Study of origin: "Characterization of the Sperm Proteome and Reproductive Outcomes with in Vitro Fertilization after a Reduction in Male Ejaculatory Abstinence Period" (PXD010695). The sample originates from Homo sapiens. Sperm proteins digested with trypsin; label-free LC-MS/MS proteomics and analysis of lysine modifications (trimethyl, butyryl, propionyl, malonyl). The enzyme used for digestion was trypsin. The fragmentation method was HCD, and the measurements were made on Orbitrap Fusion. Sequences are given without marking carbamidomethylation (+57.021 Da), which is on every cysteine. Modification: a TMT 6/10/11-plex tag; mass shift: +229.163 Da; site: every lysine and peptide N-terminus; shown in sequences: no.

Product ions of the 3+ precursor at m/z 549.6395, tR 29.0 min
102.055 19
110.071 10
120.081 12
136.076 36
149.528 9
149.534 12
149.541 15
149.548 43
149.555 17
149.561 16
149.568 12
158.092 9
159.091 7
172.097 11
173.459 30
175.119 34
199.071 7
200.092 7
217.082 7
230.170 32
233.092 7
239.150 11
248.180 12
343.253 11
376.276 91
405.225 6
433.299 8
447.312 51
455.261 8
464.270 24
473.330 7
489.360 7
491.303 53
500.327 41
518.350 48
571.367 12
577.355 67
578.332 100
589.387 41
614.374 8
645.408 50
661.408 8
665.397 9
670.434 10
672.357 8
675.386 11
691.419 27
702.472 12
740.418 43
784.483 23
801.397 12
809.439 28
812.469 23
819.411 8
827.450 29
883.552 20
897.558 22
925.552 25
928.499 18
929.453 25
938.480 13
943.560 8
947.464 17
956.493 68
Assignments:
376.276 y1 +K
491.303 y2 +N[Deamidated]
578.332 y3 +S
691.419 y4 +L
464.270 b2 +SF
577.355 b3 +L
740.418 b4 +Y
827.450 b5 +S
956.493 b6 +E
809.439 b5-H2O
938.480 b6-H2O
928.499 a6
199.071 int SE-H2O
217.082 int SE
102.055 Imm-E
120.081 Imm-F
136.076 Imm-Y
230.170 tag ion
Peptide call: SFLYSELSN[Deamidated]K
Match probability: 99%
Other contenders: none close
PTMs: deamidation on N9
Error: -0.1 ppm
Share of listed intensity explained: 46%
Backbone bonds with an ion: 8 of 9
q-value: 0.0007
Source protein: A-kinase anchor protein 4 (AKAP4, Q5JQC9)
Species: Homo sapiens